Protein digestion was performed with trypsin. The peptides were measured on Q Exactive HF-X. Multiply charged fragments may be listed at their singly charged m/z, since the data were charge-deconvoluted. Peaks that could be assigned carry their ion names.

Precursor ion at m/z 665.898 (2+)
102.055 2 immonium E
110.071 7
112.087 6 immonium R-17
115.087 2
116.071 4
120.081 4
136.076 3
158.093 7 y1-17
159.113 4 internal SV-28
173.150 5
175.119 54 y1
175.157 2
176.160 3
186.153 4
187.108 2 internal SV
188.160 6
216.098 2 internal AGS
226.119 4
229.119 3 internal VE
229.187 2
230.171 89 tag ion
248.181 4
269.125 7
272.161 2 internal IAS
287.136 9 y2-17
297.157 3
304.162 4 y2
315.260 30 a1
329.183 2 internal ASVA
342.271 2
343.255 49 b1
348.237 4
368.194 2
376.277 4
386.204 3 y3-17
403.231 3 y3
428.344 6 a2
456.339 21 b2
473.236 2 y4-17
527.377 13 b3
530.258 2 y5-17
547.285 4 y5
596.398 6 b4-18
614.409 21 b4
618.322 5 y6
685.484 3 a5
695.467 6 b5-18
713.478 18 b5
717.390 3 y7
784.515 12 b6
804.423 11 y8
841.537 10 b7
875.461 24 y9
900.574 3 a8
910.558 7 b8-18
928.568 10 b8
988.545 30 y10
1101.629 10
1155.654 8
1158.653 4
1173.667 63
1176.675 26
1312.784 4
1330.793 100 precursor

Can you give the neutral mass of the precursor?
By the relation M = (m/z − 1.00728) × 2, M is 1329.781 Da.

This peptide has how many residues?
11 residues.

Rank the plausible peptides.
{"[+229.1629]-LIASVAGSVER": "99%"}

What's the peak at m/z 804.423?
Assignment for m/z 804.423: y8, i.e. the last 8 residues (SVAGSVER), charge 1+.

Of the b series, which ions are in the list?
b1, b2, b3, b4, b5, b6, b7 and b8.